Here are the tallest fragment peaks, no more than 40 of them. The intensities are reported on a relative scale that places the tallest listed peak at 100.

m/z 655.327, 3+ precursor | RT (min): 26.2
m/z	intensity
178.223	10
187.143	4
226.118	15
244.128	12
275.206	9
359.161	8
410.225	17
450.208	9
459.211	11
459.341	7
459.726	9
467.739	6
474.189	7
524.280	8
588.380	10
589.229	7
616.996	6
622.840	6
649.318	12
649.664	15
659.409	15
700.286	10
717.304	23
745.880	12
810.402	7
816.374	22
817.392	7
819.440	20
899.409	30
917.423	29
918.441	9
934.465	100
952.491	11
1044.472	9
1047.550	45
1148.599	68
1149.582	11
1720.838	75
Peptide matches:
1) DKTEDQVTIDC(+57.02)AEAIKK (very high, 99%)
Formula: C81H138N22O32S | Explained intensity: 83% | Bond coverage: 11 of 16 | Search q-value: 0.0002 | Observed mass: 1962.959 Da | Order not shown by the fragments: D1-K2, D5-Q6, E13-I15
What each peak is: 934.47 -> y(8) | 1720.84 -> y(15) | 1148.60 -> y(10) | 1047.55 -> y(9) | 899.41 -> b(8)-H2O | 917.42 -> b(8) | 717.30 -> b(6) | 816.37 -> b(7) | 819.44 -> y(7) | 410.23 -> y(7)++ | 659.41 -> y(6) | 226.12 -> b(2)-H2O | 745.88 -> y(13)++ | 649.32 -> precursor-H2O+++ | 244.13 -> b(2) | 459.21 -> b(8)++ | 588.38 -> y(5) | 700.29 -> b(6)-NH3 | 275.21 -> y(2) | 450.21 -> b(8)-H2O++ | 359.16 -> b(6)++ | 524.28 -> y(9)++ | 810.40 -> y(14)++ | 467.74 -> y(8)++

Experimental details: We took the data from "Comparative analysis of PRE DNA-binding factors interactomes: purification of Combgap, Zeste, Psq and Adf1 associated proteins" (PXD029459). Sampled organism(s): Drosophila melanogaster. The sample: strain: S2 cells; material: nuclear extract; extract: immunoprecipitation eluate. The protease here was trypsin. The experiment used Orbitrap Fusion Lumos as its mass spectrometer.